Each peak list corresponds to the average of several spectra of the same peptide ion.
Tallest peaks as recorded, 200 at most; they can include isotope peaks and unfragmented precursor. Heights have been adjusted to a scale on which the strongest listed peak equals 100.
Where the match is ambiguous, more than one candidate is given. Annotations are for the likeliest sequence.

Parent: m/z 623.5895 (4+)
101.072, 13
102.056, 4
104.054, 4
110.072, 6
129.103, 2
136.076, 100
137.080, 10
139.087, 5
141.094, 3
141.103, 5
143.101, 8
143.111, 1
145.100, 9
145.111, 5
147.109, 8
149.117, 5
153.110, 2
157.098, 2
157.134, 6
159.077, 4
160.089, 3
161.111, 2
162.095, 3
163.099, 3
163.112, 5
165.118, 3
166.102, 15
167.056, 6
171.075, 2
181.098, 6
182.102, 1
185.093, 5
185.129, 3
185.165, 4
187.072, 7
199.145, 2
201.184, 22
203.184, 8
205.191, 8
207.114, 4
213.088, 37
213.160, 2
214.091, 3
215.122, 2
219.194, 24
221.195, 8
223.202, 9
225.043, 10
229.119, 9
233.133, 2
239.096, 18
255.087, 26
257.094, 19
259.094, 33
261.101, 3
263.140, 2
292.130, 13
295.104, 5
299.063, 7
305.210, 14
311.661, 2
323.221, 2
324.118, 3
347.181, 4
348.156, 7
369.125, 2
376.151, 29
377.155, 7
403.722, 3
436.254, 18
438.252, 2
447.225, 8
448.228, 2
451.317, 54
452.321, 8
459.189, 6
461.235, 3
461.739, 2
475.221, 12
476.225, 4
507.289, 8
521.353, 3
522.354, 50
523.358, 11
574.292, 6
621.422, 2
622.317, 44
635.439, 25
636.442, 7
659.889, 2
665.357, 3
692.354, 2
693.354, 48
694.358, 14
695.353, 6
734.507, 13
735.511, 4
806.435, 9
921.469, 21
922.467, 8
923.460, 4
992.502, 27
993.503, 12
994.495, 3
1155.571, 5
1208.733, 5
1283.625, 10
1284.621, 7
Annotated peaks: imm(Q) 101.072, imm(M) 104.054, imm(Y) 136.076, imm(Y) 13C 137.080, internal-AI-CO 157.134, internal-AD-CO 159.077, internal-PD-CO 185.093, internal-AI 185.129, internal-VL-CO 185.165, internal-AD 187.072, internal-VV 199.145, internal-PD 213.088, internal-VL 213.160, internal-PD 13C 214.091, internal-ID 229.119, internal-YV 263.140, internal-YQ 292.130, cleaved tag 305.210, internal-PDY 376.151, internal-PDY 13C 377.155, b1 436.254, y1 451.317, y1 13C 452.321, internal-PDYV 475.221, internal-PDYV 13C 476.225, b2 507.289, y2 522.354, y2 13C 523.358, internal-PDYVV 574.292, y3 635.439, y3 13C 636.442, y9-H2O++ 659.889, a4 665.357, b4 693.354, b4 13C 694.358, b4 13C2 695.353, y4 734.507, y4 13C 735.511, b5 806.435, b6 921.469, b6 13C 922.467, b6 13C2 923.460, b7 992.502, b7 13C 993.503, b7 13C2 994.495, b8 1155.571, y8 1208.733, b9 1283.625, b9 13C 1284.621
Sequence: (itraq8)-MADAIDAYQPDYVVLAK(itraq8) - 0.99
Mods: an iTRAQ 8-plex tag on the N-terminus and an iTRAQ 8-plex tag on K17
Molecular formula: C99[13C]14H179N25[15N]2O33S
Calculated mass: 2490.3290 Da
Source protein: Formyltetrahydrofolate deformylase (purU, P37051)

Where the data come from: Species: Escherichia coli. Acquired with HCD fragmentation.